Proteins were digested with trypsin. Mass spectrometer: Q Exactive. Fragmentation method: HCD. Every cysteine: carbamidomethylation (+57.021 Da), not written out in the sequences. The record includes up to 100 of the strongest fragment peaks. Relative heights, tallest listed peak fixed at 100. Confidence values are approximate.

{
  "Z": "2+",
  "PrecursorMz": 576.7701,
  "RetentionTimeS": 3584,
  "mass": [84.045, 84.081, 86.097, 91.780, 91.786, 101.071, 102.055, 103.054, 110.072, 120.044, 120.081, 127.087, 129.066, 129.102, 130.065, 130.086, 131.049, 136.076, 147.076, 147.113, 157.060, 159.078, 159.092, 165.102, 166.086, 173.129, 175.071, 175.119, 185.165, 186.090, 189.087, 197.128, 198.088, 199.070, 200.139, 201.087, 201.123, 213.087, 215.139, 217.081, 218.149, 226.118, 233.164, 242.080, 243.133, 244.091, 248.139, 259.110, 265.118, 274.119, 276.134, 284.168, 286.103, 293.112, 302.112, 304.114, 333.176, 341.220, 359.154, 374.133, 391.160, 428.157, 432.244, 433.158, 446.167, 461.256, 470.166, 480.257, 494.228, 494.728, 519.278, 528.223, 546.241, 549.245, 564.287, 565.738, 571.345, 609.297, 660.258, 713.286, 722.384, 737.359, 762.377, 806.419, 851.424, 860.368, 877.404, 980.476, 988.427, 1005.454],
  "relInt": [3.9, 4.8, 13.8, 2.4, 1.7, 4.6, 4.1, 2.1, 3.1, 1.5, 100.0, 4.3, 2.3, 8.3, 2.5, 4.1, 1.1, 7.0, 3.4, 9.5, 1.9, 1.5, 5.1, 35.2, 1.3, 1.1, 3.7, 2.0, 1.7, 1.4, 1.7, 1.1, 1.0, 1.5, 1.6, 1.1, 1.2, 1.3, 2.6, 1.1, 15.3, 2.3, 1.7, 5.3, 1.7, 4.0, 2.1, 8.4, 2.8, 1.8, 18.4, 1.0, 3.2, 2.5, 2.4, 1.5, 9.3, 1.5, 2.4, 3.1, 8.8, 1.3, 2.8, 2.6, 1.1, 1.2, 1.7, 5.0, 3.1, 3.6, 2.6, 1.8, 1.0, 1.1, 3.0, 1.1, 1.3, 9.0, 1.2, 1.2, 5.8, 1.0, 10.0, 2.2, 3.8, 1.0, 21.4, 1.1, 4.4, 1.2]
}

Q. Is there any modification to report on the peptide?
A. No reportable modification.

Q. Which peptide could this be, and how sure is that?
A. FQDWGSVDAK (prob. 99%)

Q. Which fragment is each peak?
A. immonium Q-NH3 (84.045) | immonium K-NH3 (84.081) | immonium Q (101.071) | immonium F (120.081) | y1-H2O (129.102) | y1-NH3 (130.086) | y1 (147.113) | immonium W (159.092) | y2-H2O (200.139) | y2-NH3 (201.123) | y2 (218.149) | internal QD (244.091) | a2 (248.139) | b2-NH3 (259.110) | internal DW-CO (274.119) | b2 (276.134) | internal DW (302.112) | y3 (333.176) | internal GSVD (359.154) | b3-NH3 (374.133) | b3 (391.160) | y4 (432.244) | internal DWGS (446.167) | y9-H2O(2+) (494.228) | y9-H2O(2+) iso1 (494.728) | y5 (519.278) | y7 (762.377) | y8-NH3 (860.368) | y8 (877.404) | y9 (1005.454)
Likely also present: SSEEIESAFR (2+), giving b2 (175.071) | y1 (175.119) | b3 (304.114) | b4 (433.158) | y4 (480.257) | b5 (546.241) | y5 (609.297) | y6 (722.384) | y7 (851.424)